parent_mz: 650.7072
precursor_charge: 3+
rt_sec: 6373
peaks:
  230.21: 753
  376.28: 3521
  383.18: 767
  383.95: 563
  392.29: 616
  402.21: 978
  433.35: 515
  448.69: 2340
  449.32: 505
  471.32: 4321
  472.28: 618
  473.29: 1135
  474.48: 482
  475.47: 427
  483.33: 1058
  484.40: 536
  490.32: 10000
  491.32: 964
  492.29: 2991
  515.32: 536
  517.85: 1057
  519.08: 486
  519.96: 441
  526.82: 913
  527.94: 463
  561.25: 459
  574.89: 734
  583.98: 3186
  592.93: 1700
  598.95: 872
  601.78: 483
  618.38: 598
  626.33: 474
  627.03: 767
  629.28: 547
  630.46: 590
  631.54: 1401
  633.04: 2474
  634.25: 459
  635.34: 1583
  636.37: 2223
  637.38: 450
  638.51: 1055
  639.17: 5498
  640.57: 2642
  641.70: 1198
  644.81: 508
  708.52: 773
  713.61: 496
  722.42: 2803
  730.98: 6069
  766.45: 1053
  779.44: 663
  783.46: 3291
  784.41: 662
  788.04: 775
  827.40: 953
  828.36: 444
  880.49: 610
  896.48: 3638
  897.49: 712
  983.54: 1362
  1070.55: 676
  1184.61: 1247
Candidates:
- (+229.16)-LQPSQLSSNLYNK(+229.16) (high)
Elemental formula: C81[13C]8H146N20[15N]2O26; Theoretical neutral mass: 1949.0988 Da; Mass error: +0.5 ppm; Explained intensity: 64%; From protein: Sacsin (SACS, Q9NZJ4); Residues: 277-289; Species: Homo sapiens; Order taken from the database: L1-Q2, P3-Q5, L10-Y11
Fragment ions: 376.28 (y(1)), 490.32 (y(2)), 766.45 (y(4)), 880.49 (y(5)), 471.32 (b(2)), 783.46 (b(5)), 896.48 (b(6)), 448.69 (b(6) 2+), 983.54 (b(7)), 492.29 (b(7) 2+), 1070.55 (b(8)), 1184.61 (b(9)), 592.93 (b(9) 2+), 730.98 (b(11) 2+), 788.04 (b(12) 2+), 473.29 (y(2)-NH3), 635.34 (y(3)-H2O), 636.37 (y(3)-NH3), 483.33 (b(7)-H2O 2+), 526.82 (b(8)-H2O 2+), 640.57 (b(10)-H2O 2+), 583.98 (b(9)-H2O 2+ or y(8) 2+), 474.48 (y(2)-NH3 isotope), 491.32 (y(2) isotope), 784.41 (b(5) isotope), 897.49 (b(6) isotope)

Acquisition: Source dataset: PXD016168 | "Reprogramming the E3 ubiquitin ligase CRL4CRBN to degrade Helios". Sample from Homo sapiens. Enzyme: trypsin. The measurements used Orbitrap Fusion Lumos as the mass spectrometer and CID for fragmentation. Fragment masses are of low resolution, good to about 0.5 m/z.